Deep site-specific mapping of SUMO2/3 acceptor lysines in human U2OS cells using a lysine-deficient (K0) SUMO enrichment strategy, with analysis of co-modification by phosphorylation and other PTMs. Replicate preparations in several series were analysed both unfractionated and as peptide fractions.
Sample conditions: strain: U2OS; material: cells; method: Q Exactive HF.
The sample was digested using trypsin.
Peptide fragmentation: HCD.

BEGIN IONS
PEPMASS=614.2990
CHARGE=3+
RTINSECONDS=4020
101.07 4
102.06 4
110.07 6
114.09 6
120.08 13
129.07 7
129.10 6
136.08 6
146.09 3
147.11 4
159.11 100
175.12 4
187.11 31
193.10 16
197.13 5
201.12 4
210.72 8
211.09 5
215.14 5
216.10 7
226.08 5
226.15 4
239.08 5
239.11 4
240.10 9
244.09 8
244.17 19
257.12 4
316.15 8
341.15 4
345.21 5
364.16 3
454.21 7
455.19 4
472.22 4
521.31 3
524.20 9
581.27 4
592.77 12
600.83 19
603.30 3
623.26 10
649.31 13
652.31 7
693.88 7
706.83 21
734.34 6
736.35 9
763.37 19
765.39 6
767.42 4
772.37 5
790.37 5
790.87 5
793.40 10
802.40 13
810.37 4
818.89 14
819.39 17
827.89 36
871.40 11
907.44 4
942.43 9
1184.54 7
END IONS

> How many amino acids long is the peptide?
16 residues in total.

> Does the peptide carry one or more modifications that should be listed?
No, nothing to report.

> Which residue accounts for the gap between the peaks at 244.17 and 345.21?
Delta = 101.04; match: threonine (T) (residue mass 101.05).

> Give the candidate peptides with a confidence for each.
SVELDLNQAHMEETPK (prob. 0.99)

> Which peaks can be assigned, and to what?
[(159.11, "a_2"), (827.89, "y_14(2+)"), (187.11, "b_2"), (706.83, "y_12(2+)"), (763.37, "y_13(2+)"), (244.17, "y_2"), (819.39, "y_14-H2O(2+) M+1"), (818.89, "y_14-H2O(2+)"), (649.31, "y_11(2+)"), (592.77, "y_10(2+)"), (871.40, "y_7"), (942.43, "y_8"), (316.15, "b_3"), (1184.54, "y_10"), (110.07, "immonium H"), (734.34, "y_6"), (129.10, "y_1-H2O"), (345.21, "y_3"), (102.06, "immonium E"), (147.11, "y_1"), (226.15, "y_2-H2O"), (101.07, "immonium Q"), (603.30, "y_5")]

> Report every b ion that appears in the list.
b2 and b3.

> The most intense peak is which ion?
The peak at m/z 159.11 is the ion a_2, which here means the first 2 residues (SV), charge 1+, minus CO.